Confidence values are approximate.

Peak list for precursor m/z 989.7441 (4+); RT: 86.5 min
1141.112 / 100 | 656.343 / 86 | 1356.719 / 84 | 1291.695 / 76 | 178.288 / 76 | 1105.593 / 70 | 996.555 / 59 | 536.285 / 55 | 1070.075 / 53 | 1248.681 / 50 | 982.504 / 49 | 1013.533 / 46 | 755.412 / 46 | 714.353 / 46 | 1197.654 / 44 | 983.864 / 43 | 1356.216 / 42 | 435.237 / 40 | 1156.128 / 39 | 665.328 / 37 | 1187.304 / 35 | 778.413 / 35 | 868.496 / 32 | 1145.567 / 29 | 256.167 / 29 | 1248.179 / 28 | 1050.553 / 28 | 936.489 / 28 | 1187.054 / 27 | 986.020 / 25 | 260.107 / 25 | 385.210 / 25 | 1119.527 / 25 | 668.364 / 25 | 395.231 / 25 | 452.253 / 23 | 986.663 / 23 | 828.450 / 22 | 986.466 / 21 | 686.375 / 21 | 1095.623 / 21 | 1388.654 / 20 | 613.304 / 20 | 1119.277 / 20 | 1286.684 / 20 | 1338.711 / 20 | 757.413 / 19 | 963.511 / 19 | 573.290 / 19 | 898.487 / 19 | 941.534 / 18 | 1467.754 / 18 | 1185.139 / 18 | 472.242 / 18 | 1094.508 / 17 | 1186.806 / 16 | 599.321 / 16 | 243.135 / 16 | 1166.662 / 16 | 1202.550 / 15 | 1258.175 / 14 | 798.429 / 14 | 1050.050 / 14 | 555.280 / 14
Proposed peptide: VC[Carbamidomethyl]PIE[Methyl]TPEGPNIGLINSLSVYAQTNEYGFLETPYR
Conf.: 40%
Next best: something unlisted - 60%
Ion assignments:
- b2, 260.107
- y3, 435.237
- y4, 536.285
- y9^2, 573.290
- b5, 613.304
- y5, 665.328
- b6, 714.353
- y6, 778.413
- y8, 982.504
- y9, 1145.567
- y11, 1388.654

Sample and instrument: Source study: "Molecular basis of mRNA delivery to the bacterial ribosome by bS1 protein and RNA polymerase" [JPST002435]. organism=Escherichia coli. Conditions of this sample: fraction: peptide SEC fraction 5. Digestion enzyme: trypsin. The instrument in this experiment was Orbitrap Fusion Lumos; ions were fragmented by HCD.